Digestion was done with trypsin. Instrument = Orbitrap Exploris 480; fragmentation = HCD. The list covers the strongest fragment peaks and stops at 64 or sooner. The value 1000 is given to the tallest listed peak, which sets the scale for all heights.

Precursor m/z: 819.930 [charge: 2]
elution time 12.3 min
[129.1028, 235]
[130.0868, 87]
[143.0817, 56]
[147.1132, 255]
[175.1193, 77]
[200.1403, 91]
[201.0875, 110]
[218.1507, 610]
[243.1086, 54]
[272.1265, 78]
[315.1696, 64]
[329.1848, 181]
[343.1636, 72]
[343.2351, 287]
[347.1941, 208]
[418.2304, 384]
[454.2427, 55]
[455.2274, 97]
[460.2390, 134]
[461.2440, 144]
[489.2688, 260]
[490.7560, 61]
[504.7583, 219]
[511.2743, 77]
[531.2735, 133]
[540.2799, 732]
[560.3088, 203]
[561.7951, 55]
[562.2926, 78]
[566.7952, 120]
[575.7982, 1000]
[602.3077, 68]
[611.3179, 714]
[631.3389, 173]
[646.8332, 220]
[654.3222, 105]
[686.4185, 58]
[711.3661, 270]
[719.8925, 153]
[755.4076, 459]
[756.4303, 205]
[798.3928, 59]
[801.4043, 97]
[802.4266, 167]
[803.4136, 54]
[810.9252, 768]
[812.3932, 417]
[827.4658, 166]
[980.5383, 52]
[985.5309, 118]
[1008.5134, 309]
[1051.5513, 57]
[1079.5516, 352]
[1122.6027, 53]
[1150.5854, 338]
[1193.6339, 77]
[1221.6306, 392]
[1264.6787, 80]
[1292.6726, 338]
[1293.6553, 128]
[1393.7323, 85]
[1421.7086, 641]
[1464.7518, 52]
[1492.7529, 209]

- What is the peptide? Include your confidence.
  EAPRAESAPVAAAAEAK
Conf.: near certain, 99%
Close rivals: none found

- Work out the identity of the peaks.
  147.1132 = y1, 218.1507 = y2, 347.1941 = y3, 418.2304 = y4, 489.2688 = y5, 560.3088 = y6, 631.3389 = y7, 827.4658 = y9, 985.5309 = y11, 719.8925 = y15 2+, 755.4076 = y16 2+, 201.0875 = b2, 454.2427 = b4, 654.3222 = b6, 812.3932 = b8, 455.2274 = b9 2+, 1008.5134 = b10, 504.7583 = b10 2+, 1079.5516 = b11, 540.2799 = b11 2+, 1150.5854 = b12, 575.7982 = b12 2+, 1221.6306 = b13, 611.3179 = b13 2+, 1292.6726 = b14, 646.8332 = b14 2+, 1421.7086 = b15, 1492.7529 = b16, 129.1028 = y1-H2O, 130.0868 = y1-NH3, 200.1403 = y2-H2O, 329.1848 = y3-H2O, 531.2735 = b11-H2O 2+, 566.7952 = b12-H2O 2+, 602.3077 = b13-H2O 2+, 1051.5513 = a11, 1193.6339 = a13, 1464.7518 = a16, 810.9252 = precursor-H2O 2+, 143.0817 = internal AA, 272.1265 = internal AAE, 343.1636 = internal AAAE

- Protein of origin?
  Lipopolysaccharide assembly protein A domain-containing protein (DVU_1651, Q72BI5, Nitratidesulfovibrio vulgaris), residues 104 to 120.